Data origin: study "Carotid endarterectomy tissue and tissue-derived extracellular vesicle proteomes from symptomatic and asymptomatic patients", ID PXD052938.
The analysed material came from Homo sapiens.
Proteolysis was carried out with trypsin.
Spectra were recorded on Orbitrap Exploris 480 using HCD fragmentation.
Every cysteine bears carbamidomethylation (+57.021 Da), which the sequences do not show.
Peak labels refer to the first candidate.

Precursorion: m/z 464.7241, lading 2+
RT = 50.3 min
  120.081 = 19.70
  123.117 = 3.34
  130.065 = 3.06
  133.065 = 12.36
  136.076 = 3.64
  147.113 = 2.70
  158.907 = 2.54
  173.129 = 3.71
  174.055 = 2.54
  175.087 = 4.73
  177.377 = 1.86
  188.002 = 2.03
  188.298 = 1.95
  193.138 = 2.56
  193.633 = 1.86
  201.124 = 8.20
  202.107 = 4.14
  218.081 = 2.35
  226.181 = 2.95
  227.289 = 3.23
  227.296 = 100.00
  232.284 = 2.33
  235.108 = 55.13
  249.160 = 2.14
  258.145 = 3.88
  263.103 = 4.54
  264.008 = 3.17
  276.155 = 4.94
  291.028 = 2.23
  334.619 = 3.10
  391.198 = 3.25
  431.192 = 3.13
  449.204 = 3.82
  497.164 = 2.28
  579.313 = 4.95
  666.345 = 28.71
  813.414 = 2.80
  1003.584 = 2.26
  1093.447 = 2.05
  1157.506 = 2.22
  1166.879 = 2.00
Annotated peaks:
y1: 147.113
y2: 276.155
y4: 579.313
y5: 666.345
y6: 813.414
b2: 263.103
y2-H2O: 258.145
y3-NH3: 449.204
a2: 235.108
int SLW(+3.99): 391.198
F immonium: 120.081
Proposed sequence: DFSLW(+3.99)EK
ID confidence: 90%
Mods: oxidation to kynurenine on W5; Elemental formula: C43H61N9O14; Monoisotopic mass: 927.4338 Da; Precursor mass error: -0.2 ppm; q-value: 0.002; Species: Homo sapiens; Precursor neutral mass: 927.434 Da